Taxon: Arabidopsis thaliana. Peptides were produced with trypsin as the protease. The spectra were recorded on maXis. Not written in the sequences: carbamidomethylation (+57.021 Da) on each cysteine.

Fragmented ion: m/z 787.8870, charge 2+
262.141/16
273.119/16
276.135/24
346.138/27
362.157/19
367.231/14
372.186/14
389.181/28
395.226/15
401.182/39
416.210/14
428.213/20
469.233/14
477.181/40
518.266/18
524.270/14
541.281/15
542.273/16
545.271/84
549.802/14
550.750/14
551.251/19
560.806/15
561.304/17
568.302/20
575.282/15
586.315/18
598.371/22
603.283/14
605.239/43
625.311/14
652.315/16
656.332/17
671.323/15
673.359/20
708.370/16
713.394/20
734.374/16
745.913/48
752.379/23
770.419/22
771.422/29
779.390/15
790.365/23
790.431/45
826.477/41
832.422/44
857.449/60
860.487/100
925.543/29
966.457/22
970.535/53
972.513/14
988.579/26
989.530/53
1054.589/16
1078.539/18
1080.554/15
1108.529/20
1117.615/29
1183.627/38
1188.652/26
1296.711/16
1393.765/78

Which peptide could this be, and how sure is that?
{"[-17.0265]-QSFMQLSPKPWDK": 0.99}

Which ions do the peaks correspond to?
{"y4": 545.271, "y7": 857.449, "y8": 970.535, "b5": 605.239, "b4": 477.181, "b3": 346.138, "y6": 770.419, "y5": 673.359, "y5-NH3": 656.332, "y2": 262.141, "y9-NH3²⁺": 541.281, "y9²⁺": 549.802}
Probably mixed in: SLGNTLEPFELVQK/2 at m/z 787.92, with b4 372.186, b6 586.315, y7 860.487, y8 989.530